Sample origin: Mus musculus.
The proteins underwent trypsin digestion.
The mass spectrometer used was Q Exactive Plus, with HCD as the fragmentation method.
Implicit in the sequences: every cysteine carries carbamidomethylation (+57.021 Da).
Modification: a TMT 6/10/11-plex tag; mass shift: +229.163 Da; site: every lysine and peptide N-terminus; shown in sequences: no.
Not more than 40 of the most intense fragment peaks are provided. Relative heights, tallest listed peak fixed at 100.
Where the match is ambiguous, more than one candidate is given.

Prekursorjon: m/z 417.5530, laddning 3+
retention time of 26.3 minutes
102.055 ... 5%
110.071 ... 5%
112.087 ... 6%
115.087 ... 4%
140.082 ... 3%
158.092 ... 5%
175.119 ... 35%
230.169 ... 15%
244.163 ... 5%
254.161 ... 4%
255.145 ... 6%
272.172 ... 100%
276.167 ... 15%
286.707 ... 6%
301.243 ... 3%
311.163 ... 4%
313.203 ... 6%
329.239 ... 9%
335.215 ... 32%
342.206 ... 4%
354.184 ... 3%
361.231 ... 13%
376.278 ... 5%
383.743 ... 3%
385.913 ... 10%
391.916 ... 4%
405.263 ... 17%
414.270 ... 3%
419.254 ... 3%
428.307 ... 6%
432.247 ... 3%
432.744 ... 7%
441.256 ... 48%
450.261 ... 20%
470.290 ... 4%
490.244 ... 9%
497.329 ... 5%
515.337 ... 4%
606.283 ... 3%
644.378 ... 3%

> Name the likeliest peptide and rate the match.
RTLS[+79.9663]PDPR
P(correct): 0.98

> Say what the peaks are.
112.087: imm(R-NH3), 158.092: y1-NH3+, 175.119: y1+, 230.169: tag ion, 244.163: b2++, 254.161: y2-H2O+, 255.145: y2-NH3+, 272.172: y2+, 335.215: b4-H3PO4++, 383.743: b5-H3PO4++, 441.256: b6-H3PO4++, 470.290: b2-NH3+, 490.244: b6++